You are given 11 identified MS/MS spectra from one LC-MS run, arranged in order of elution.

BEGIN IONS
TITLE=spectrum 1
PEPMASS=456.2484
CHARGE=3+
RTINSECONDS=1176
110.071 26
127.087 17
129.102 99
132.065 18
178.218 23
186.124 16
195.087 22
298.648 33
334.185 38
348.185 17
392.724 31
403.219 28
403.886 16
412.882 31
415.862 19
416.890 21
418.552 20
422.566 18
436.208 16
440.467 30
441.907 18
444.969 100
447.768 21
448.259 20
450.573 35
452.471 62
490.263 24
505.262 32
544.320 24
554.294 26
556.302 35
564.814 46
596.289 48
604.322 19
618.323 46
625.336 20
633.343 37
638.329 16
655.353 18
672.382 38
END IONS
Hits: {"THRSNVQRQQI": "99%"}
Peak assignments:
544.320  y4
672.382  y5
564.814  y9++
633.343  y10++
422.566  y10+++
596.289  b5
298.648  b5++
348.185  b6++
490.263  b8++
554.294  b9++
618.323  b10++
655.353  y5-NH3
556.302  y9-NH3++
450.573  prec-NH3+++
110.071  immonium H

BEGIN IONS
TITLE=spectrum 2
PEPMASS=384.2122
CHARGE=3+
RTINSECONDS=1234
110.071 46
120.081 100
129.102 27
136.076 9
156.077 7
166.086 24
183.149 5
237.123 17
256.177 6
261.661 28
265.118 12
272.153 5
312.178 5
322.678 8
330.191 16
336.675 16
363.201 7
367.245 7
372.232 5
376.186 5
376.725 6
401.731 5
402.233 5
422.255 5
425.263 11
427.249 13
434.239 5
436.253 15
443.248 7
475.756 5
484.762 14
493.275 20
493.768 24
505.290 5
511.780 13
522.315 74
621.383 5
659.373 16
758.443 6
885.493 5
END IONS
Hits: {"RVKKEETNF": "90%"}
Peak assignments:
166.086  y1
256.177  b2
436.253  b7++
493.275  b8++
120.081  b2-NH3++
367.245  b3-NH3
376.725  b6-H2O++
427.249  b7-H2O++
484.762  b8-NH3++
Apparently also in the isolation window: KTYVHPIRH (3+), giving y1 156.077, y2 312.178, y3 425.263, y4 522.315, y5 659.373, y6 758.443

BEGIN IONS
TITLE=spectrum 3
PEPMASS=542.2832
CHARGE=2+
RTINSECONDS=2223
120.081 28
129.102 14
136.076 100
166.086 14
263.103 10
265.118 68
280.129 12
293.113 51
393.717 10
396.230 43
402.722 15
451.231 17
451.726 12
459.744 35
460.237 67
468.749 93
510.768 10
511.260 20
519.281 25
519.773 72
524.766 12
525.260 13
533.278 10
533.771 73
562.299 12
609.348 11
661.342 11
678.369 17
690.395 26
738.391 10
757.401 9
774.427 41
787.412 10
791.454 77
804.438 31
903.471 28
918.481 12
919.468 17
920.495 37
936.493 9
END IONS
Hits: {"YELRKNNF": "99%"}
Peak assignments:
166.086  y1
280.129  y2
678.369  y5
791.454  y6
396.230  y6++
920.495  y7
293.113  b2
562.299  b4
690.395  b5
804.438  b6
402.722  b6++
918.481  b7
459.744  b7++
263.103  y2-NH3
661.342  y5-NH3
774.427  y6-NH3
903.471  y7-NH3
787.412  b6-NH3
393.717  b6-H2O++
451.231  b7-NH3++
265.118  a2
533.278  prec-H2O++
533.771  prec-NH3++
120.081  immonium F
136.076  immonium Y

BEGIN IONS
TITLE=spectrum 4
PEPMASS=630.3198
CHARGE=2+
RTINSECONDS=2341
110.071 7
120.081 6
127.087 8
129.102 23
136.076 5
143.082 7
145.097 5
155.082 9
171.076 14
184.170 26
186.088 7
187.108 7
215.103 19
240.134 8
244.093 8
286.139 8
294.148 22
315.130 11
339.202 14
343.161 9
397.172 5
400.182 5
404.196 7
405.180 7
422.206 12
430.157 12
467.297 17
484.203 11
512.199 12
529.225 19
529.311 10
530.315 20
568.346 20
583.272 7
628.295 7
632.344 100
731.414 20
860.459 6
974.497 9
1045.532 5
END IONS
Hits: {"VDANEVPIQKM[Oxidation]": "99%"}
Peak assignments:
294.148  y2
422.206  y3
632.344  y5
731.414  y6
860.459  y7
974.497  y8
1045.532  y9
215.103  b2
286.139  b3
400.182  b4
529.225  b5
628.295  b6
404.196  y3-H2O
405.180  y3-NH3
568.346  y5-CH4SO
512.199  b5-NH3
187.108  a2
186.088  AN internal
244.093  NE internal
315.130  ANE internal
339.202  PIQ internal
343.161  NEV internal
430.157  DANE internal
467.297  PIQK internal

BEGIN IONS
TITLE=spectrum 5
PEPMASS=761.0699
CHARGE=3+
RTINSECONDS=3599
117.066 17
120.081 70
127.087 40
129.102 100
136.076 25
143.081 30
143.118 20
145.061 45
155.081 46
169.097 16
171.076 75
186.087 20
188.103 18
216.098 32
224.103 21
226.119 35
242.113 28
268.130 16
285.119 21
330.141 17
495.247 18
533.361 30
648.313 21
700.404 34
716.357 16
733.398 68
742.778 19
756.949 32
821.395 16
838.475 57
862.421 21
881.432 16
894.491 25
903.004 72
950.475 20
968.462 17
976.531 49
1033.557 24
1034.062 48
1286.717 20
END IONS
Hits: {"SGANFEYIIAEKRGKNNTVGL": "90%"}
Peak assignments:
1286.717  y12
700.404  y13++
756.949  y14++
838.475  y15++
903.004  y16++
976.531  y17++
1033.557  y18++
145.061  b2
216.098  b3
330.141  b4
894.491  y16-NH3++
117.066  a2
188.103  a3
186.087  AN internal
120.081  immonium F
136.076  immonium Y
1034.062  y18++ isotope

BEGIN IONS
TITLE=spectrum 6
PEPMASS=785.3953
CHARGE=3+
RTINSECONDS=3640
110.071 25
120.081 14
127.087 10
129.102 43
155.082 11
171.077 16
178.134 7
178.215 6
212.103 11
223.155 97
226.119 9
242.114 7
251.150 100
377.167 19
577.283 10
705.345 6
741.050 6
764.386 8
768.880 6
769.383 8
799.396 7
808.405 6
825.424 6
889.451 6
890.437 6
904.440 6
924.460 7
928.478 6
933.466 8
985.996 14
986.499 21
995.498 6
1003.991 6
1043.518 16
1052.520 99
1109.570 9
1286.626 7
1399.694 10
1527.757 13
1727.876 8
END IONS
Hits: {"HLPNLTEEQRNGFIQSLKDD": "90%"}
Peak assignments:
377.167  y3
577.283  y5
705.345  y6
890.437  y15++
1003.991  y17++
1052.520  y18++
251.150  b2
768.880  b13++
825.424  b14++
889.451  b15++
1043.518  y18-H2O++
924.460  b16-NH3++
223.155  a2
212.103  PN internal
110.071  immonium H
120.081  immonium F
769.383  b13++ isotope

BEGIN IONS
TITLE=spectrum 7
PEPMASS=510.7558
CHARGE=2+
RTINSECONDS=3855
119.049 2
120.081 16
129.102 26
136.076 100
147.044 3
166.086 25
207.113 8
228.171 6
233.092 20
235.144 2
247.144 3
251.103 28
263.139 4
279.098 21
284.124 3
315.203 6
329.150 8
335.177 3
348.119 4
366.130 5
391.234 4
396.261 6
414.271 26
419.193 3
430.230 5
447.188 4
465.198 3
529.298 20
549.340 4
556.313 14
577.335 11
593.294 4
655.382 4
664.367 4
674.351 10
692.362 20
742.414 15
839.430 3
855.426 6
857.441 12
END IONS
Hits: {"YDSVKVYF": "99%"}
Peak assignments:
166.086  y1
329.150  y2
556.313  y4
655.382  y5
742.414  y6
857.441  y7
279.098  b2
366.130  b3
465.198  b4
593.294  b5
692.362  b6
855.426  b7
839.430  y7-H2O
348.119  b3-H2O
447.188  b4-H2O
674.351  b6-H2O
251.103  a2
664.367  a6
228.171  VK internal
235.144  VY-CO internal
263.139  VY internal
315.203  SVK internal
391.234  KVY internal
414.271  SVKV internal
430.230  DSVK internal
120.081  immonium F
136.076  immonium Y

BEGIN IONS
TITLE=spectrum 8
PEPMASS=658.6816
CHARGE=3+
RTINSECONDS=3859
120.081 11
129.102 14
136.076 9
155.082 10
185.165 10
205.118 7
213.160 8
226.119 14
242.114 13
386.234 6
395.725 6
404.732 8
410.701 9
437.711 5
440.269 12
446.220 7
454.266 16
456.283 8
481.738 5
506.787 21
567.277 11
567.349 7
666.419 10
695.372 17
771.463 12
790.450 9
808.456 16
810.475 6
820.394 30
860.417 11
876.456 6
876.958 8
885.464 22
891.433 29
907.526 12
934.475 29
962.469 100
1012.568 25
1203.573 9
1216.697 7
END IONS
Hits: {"SFRVSQDAAPGSPLDKLVS": "90%"}
Peak assignments:
205.118  y2
771.463  y7
386.234  y7++
1012.568  y10
506.787  y10++
820.394  b7
410.701  b7++
891.433  b8
446.220  b8++
962.469  b9
481.738  b9++
1203.573  b12
885.464  b17++
876.456  b17-H2O++
876.958  b17-NH3++
934.475  a9
155.082  PG internal
185.165  LV-CO internal
213.160  LV internal
226.119  APG internal
242.114  PGS internal
454.266  PLDK internal
456.283  DKLV internal
567.277  PGSPLD internal
567.349  PLDKL internal
666.419  PLDKLV internal
120.081  immonium F

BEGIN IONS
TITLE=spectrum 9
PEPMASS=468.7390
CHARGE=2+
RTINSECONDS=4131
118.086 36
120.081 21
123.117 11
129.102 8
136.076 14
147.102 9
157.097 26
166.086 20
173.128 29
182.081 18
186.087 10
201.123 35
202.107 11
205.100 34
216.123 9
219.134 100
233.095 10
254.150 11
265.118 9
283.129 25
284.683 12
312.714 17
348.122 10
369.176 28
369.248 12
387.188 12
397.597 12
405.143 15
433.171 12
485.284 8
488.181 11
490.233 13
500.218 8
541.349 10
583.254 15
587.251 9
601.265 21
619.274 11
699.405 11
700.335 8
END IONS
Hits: {"TMDGITVTV": "99%"}
Peak assignments:
118.086  y1
219.134  y2
233.095  b2
348.122  b3
405.143  b4
619.274  b6
201.123  y2-H2O
500.218  b5-H2O
601.265  b6-H2O
700.335  b7-H2O
205.100  a2
387.188  DGIT internal

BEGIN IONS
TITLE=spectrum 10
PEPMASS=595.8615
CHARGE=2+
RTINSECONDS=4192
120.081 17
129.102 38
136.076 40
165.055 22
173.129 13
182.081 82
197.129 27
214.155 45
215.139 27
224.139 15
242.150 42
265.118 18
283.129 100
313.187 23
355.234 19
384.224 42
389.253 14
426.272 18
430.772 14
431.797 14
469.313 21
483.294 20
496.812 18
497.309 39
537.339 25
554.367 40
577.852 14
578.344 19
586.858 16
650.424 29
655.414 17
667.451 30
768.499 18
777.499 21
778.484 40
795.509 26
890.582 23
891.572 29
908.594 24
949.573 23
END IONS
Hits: {"QLIKAIQLTY": "99%"}
Peak assignments:
182.081  y1
283.129  y2
949.573  y8
242.150  b2
355.234  b3
554.367  b5
667.451  b6
795.509  b7
908.594  b8
265.118  y2-H2O
224.139  b2-H2O
537.339  b5-NH3
650.424  b6-NH3
777.499  b7-H2O
778.484  b7-NH3
389.253  b7-H2O++
890.582  b8-H2O
891.572  b8-NH3
496.812  b9-NH3++
214.155  a2
586.858  prec-H2O++
197.129  LT-H2O internal
215.139  LT internal
313.187  AIQ internal
426.272  AIQL internal
136.076  immonium Y

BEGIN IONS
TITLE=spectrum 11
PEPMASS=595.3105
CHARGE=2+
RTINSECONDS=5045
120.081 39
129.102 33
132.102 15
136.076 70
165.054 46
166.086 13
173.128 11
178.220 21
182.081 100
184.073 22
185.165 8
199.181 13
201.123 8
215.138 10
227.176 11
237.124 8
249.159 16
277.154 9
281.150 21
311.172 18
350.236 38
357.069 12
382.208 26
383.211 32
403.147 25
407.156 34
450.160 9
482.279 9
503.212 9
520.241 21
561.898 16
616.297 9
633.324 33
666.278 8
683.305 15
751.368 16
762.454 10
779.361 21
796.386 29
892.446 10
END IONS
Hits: {"LLYNEYIVY": "95%"}
Peak assignments:
182.081  y1
281.150  y2
227.176  b2
633.324  b5
796.386  b6
616.297  b5-NH3
779.361  b6-NH3
892.446  b7-NH3
199.181  a2
407.156  YNE internal
520.241  LYNE internal
136.076  immonium Y

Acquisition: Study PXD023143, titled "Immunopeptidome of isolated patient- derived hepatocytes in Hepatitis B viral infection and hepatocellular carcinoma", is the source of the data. The material is from Homo sapiens. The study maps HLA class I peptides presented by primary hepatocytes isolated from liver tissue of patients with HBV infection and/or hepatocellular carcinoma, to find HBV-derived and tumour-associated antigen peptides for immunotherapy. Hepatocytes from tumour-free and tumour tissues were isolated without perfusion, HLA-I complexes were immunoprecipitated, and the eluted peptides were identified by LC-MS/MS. Sample details: extract: HLA-I bound peptides (immunoprecipitation). The peptides under study were measured in the absence of a protease digestion step. Spectra from Orbitrap Fusion Lumos, fragmentation method HCD.